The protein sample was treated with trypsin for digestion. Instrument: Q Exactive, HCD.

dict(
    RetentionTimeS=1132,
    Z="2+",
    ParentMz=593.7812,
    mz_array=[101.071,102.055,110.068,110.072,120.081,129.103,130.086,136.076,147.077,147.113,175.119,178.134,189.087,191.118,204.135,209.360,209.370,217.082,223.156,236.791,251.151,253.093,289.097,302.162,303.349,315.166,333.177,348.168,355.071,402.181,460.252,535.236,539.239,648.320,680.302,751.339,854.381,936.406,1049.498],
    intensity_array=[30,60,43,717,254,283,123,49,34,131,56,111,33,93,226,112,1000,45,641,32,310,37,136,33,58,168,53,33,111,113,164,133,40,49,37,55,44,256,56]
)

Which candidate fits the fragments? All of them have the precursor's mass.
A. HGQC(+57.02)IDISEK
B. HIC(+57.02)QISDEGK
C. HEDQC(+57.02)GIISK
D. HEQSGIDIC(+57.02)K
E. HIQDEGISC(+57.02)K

Pick B, HIC(+57.02)QISDEGK.

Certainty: 0.99
Interpreted peaks: y1 +K = 147.113, y2 +G = 204.135, y3 +E = 333.177, y5 +SD = 535.236, y6 +I = 648.320, y8 +C(+57.02)Q = 936.406, y9 +I = 1049.498, b2 +HI = 251.151, b4 +C(+57.02)Q = 539.239, b7 +ISD = 854.381, y1-H2O = 129.103, y1-NH3 = 130.086, y3-H2O = 315.166, a2 = 223.156, internal C(+57.02)Q = 289.097, internal IC(+57.02)Q = 402.181, Q immonium = 101.071, E immonium = 102.055, H immonium = 110.072